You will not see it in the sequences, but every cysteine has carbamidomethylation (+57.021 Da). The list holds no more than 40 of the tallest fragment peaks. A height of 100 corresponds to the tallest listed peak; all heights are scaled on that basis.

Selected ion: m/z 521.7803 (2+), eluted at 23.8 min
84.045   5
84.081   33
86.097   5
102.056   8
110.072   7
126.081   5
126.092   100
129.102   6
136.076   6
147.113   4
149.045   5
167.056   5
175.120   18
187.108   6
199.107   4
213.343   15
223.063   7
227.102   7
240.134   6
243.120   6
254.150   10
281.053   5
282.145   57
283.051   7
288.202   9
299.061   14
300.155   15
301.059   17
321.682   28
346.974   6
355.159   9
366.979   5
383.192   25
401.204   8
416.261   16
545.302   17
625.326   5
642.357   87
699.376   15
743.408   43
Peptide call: EK[Acetyl]TPEQLR (confidence 0.99)
Calculated monoisotopic mass: 1041.5455 Da; Mass error: +0.5 ppm; Intensity explained: 71%; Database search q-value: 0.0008; From protein: Medium-chain acyl-CoA ligase ACSF2, mitochondrial (ACSF2, Q96CM8); Species: Homo sapiens; Neutral mass: 1041.546 Da; Termini: one end was not made by the enzyme; Residues the ladder does not order: E1-K2
Identified fragments: y1 (175.12), y2 (288.20), y3 (416.26), y4 (545.30), y5 (642.36), y5^2 (321.68), y6 (743.41), b2 (300.16), b3 (401.20), y5-NH3 (625.33), b2-H2O (282.15), b3-H2O (383.19), a1 (102.06), TP internal (199.11), PE internal (227.10), PEQ internal (355.16), imm(E-H2O) (84.05), imm(L/I) (86.10), imm(K(ac)-NH3) (126.09)

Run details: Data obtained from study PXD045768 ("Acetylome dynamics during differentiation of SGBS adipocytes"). The sample was sourced from Homo sapiens. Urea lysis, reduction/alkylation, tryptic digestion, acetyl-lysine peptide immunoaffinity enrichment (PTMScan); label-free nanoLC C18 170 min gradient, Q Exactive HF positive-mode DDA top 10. Recorded for this sample: strain: SGBS; material: differentiating adipocytes (cells); treatment: adipogenic differentiation; extract: acetyl-lysine immunoaffinity enriched peptides. Cleaved with trypsin. Acquisition instrument: Q Exactive HF.